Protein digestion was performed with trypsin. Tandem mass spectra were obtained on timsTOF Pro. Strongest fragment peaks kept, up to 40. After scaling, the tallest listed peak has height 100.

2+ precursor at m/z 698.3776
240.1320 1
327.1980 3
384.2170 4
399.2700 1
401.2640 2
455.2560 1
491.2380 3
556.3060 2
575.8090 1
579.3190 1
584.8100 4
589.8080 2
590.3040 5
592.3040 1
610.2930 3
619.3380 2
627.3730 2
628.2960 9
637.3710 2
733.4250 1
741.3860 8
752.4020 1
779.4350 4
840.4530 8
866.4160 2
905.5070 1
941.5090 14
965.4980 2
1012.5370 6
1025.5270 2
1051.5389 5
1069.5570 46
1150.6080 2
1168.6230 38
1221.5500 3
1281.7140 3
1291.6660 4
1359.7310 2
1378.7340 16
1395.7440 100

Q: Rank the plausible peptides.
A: NIVGATVLHTADGK (very high)

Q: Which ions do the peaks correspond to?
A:
y5	491.2380
y6	628.2960
y7	741.3860
y8	840.4530
y9	941.5090
y10	1012.5370
y11	1069.5570
y12	1168.6230
y12 2+	584.8100
y13	1281.7140
b3	327.1980
b4	384.2170
b5	455.2560
b6	556.3060
b9	905.5070
y6-H2O	610.2930
y11-H2O	1051.5389
y12-H2O	1150.6080
y12-H2O 2+	575.8090
b7-H2O	637.3710
p	1395.7440

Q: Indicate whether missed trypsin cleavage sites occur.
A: Missed sites: 0.